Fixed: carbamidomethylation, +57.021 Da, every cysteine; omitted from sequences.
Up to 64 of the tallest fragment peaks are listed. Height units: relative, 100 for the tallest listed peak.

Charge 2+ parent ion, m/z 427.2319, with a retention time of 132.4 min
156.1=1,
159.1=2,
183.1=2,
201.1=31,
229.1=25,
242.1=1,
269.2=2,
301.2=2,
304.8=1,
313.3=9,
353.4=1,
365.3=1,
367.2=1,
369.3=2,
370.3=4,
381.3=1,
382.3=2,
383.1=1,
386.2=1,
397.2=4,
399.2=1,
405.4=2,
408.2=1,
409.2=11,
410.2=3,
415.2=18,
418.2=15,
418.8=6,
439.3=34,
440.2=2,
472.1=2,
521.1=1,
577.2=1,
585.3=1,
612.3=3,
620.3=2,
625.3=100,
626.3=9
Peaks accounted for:
immonium W: 159.1
a2: 201.1
b2: 229.1
y5(2+): 313.3
y3: 382.3
b3-H2O: 397.2
b3: 415.2
precursor-H2O(2+): 418.2
y4: 439.3
y4 isotope: 440.2
y5: 625.3
y5 isotope: 626.3
What it could be:
1) DLWGLIH	99%
Elemental formula: C41H60N10O10
Calculated mass: 852.4494 Da
Mass error: -0.2 ppm
Intensity explained: 82%
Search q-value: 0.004
Order not shown by the fragments: D1-L2, L5-H7

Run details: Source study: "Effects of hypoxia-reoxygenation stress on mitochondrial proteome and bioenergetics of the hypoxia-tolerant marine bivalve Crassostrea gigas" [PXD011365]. Sampled organism(s): Magallana gigas. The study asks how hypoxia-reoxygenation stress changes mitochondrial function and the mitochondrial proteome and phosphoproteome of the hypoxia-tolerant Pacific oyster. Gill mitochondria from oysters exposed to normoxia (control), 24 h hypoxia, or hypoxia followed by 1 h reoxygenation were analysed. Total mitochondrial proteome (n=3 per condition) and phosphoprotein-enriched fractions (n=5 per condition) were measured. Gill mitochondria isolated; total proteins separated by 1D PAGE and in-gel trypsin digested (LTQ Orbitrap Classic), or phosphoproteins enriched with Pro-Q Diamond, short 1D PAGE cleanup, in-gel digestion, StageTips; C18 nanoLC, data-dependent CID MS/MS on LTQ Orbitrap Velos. Experimental condition: material: gill mitochondria; extract: phosphoprotein-enriched mitochondrial proteins. Digestion protease: trypsin. Ions fragmented via CID. MS2 resolution: low (0.5 m/z tolerance).